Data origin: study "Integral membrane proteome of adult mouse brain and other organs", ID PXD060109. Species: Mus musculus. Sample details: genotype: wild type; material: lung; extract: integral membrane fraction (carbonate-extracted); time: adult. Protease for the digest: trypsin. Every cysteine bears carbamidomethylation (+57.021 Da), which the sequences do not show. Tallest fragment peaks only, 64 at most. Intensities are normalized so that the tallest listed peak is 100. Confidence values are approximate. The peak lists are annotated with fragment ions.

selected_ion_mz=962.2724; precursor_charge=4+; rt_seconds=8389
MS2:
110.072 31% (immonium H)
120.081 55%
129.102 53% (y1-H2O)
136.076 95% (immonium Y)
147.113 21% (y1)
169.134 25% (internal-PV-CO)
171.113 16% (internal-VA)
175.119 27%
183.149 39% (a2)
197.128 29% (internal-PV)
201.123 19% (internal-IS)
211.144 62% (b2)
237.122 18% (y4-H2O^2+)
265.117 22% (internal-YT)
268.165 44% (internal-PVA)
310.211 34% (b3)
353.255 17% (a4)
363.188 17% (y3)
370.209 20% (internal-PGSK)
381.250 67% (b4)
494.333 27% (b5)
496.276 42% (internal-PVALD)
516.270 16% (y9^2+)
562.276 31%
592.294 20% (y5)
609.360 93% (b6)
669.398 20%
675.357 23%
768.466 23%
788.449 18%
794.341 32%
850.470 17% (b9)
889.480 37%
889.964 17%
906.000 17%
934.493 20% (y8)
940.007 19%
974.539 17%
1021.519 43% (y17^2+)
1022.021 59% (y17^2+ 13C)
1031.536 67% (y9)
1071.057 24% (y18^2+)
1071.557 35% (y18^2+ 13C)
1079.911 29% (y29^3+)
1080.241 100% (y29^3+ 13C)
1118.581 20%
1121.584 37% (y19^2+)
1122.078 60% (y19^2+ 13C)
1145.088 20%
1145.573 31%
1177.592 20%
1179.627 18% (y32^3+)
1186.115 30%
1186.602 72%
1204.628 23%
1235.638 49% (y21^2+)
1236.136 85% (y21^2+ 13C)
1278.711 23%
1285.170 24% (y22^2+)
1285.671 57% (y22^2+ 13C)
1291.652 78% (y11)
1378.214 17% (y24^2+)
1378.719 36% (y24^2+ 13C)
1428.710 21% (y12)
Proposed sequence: LPVALDPGSKISVVVETVYTHVLHPYPTQITQSEK (confidence 0.99)
Elemental formula: C176H281N43O53
Error: -0.3 ppm
Share of listed intensity explained: 75%
Backbone bonds with an ion: 19 of 34
From protein: Dolichyl-diphosphooligosaccharide--protein glycosyltransferase subunit 1 (Rpn1, Q91YQ5)
Protein positions: 118-152
Protein's organism: Mus musculus
Observed mass: 3845.060 Da
Residues whose order the peaks leave open: L1-P2, P7-S9, K10-I11, S12-V13, V15-E16, Y19-L23, P25-Y26, T28-I30, T31-Q32, S33-E34